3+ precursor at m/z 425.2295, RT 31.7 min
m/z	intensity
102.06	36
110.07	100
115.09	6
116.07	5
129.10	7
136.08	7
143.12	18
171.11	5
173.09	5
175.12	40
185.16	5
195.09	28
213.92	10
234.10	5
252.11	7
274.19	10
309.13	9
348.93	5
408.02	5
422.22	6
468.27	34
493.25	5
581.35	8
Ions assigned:
102.06 → immonium E
110.07 → immonium H
143.12 → GI-CO internal
171.11 → GI internal
175.12 → y1
195.09 → GH internal
234.10 → b3-H2O
252.11 → b3
274.19 → y2
309.13 → b4
422.22 → b5
468.27 → y4
493.25 → b6
581.35 → y5
Call: GGHGIAAELGHVR - 0.99
Theoretical neutral mass: 1272.6687 Da | Precursor mass error: -1.6 ppm | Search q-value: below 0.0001

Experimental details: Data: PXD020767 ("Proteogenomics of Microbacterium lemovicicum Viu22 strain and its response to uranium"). This one is from Microbacterium sp. LEw-1055. Sample conditions: strain: Viu22. Proteins were subjected to digestion with trypsin. Instrument for these spectra: Q Exactive HF.